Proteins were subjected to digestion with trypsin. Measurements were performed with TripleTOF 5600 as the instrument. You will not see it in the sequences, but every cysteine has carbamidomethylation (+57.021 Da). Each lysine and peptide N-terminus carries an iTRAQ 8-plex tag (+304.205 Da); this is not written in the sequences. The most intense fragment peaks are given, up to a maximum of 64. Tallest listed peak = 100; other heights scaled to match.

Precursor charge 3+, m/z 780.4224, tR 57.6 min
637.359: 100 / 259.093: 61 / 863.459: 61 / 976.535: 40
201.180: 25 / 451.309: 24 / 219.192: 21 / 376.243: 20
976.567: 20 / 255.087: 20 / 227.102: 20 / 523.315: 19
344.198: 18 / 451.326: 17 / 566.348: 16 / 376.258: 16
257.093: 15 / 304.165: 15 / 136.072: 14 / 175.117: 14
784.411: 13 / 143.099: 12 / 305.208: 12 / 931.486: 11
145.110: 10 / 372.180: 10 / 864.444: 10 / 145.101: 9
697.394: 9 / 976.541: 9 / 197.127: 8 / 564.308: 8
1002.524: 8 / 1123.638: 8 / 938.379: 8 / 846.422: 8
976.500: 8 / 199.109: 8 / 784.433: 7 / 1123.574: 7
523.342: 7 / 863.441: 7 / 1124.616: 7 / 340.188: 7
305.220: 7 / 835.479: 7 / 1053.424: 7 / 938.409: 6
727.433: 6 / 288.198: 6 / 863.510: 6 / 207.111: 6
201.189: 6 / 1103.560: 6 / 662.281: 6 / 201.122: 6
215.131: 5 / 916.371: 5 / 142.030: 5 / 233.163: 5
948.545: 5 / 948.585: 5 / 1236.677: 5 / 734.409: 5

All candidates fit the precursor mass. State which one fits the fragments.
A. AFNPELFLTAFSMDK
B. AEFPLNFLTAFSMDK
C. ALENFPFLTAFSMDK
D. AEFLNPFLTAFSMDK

Candidate A, AFNPELFLTAFSMDK. Series b and y, matched ions: 14 for A, 10 for B, 10 for C and 10 for D.

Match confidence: 0.99
Peak labels: 340.188 (y(3)-H2O++); 376.243 (b(1)+); 451.326 (y(1)+); 523.315 (b(2)+); 566.348 (y(2)+); 637.359 (b(3)+); 697.394 (y(3)+); 734.409 (b(4)+); 784.411 (y(4)+); 846.422 (b(5)-NH3+); 863.459 (b(5)+); 931.486 (y(5)+); 948.545 (a(6)+); 976.541 (b(6)+); 1002.524 (y(6)+); 1103.560 (y(7)+); 1236.677 (b(8)+)